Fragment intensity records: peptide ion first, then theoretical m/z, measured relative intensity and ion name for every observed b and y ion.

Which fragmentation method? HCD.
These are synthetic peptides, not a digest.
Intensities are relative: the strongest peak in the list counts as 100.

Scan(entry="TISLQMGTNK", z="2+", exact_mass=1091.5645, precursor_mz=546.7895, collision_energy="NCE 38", ions=[(147.113, 100, "y1"), (215.139, 33, "b2"), (261.156, 25, "y2"), (302.171, 9, "b3"), (362.203, 13, "y3"), (419.225, 25, "y4"), (550.265, 31, "y5"), (678.324, 14, "y6"), (791.408, 6, "y7"), (878.440, 37, "y8")])

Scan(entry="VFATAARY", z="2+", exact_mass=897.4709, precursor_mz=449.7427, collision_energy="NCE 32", ions=[(182.081, 1, "y1"), (247.144, 23, "b2"), (318.181, 3, "b3"), (338.182, 2, "y2"), (409.219, 6, "y3"), (480.257, 13, "y4"), (581.304, 35, "y5"), (652.341, 100, "y6"), (799.410, 25, "y7")])

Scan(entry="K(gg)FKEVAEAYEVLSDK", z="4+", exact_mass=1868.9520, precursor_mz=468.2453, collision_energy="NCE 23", ions=[(147.113, 7, "y1"), (231.632, 14, "y4²⁺"), (259.658, 1, "b3²⁺"), (262.140, 7, "y2"), (281.166, 15, "y5²⁺"), (324.179, 3, "b4²⁺"), (349.172, 55, "y3"), (373.713, 6, "b5²⁺"), (409.232, 6, "b6²⁺"), (427.219, 3, "y7²⁺"), (437.219, 5, "b10³⁺"), (462.256, 100, "y4"), (473.753, 12, "b7²⁺"), (509.272, 45, "b8²⁺"), (518.309, 2, "b3"), (561.324, 49, "y5"), (562.777, 2, "y10²⁺"), (590.803, 40, "b9²⁺"), (647.351, 7, "b4"), (655.325, 64, "b10²⁺"), (690.367, 20, "y6"), (704.859, 13, "b11²⁺"), (746.420, 7, "b5"), (817.457, 7, "b6"), (853.430, 4, "y7"), (924.467, 5, "y8"), (946.499, 7, "b7"), (1017.536, 14, "b8"), (1053.510, 1, "y9"), (1180.600, 2, "b9"), (1309.642, 2, "b10")])